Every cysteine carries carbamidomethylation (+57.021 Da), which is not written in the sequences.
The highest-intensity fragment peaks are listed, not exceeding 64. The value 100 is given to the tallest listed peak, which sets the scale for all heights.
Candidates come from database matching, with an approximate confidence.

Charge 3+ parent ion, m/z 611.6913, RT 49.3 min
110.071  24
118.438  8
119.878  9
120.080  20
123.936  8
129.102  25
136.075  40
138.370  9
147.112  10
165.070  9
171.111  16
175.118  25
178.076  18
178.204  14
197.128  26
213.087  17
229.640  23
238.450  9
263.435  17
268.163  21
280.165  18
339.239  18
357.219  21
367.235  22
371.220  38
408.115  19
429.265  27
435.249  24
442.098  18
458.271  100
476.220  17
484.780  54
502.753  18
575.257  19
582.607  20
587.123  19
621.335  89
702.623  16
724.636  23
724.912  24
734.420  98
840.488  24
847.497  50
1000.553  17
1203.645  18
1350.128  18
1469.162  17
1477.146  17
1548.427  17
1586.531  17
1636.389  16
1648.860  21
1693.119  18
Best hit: VPGLPPTPVQLLYPVSR [90%]
Assigned peaks:
110.071  24 unassigned
118.438  8 unassigned
119.878  9 unassigned
120.080  20 unassigned
123.936  8 unassigned
129.102  25 unassigned
136.075  40 Y immonium
138.370  9 unassigned
147.112  10 unassigned
165.070  9 unassigned
171.111  16 internal GL
175.118  25 y1
178.076  18 unassigned
178.204  14 unassigned
197.128  26 b2
213.087  17 unassigned
229.640  23 y4++
238.450  9 unassigned
263.435  17 unassigned
268.163  21 internal PGL
280.165  18 unassigned
339.239  18 a4
357.219  21 unassigned
367.235  22 b4
371.220  38 unassigned
408.115  19 unassigned
429.265  27 unassigned
435.249  24 unassigned
442.098  18 unassigned
458.271  100 y4
476.220  17 unassigned
484.780  54 unassigned
502.753  18 unassigned
575.257  19 unassigned
582.607  20 unassigned
587.123  19 unassigned
621.335  89 y5
702.623  16 unassigned
724.636  23 unassigned
724.912  24 y13-H2O++
734.420  98 y6
840.488  24 b9-H2O
847.497  50 y7
1000.553  17 unassigned
1203.645  18 unassigned
1350.128  18 unassigned
1469.162  17 unassigned
1477.146  17 unassigned
1548.427  17 unassigned
1586.531  17 unassigned
1636.389  16 unassigned
1648.860  21 unassigned
1693.119  18 unassigned

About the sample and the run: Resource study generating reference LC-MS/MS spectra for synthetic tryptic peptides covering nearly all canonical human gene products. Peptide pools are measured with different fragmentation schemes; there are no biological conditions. Which fragmentation method? HCD. These are synthetic peptides, not a digest.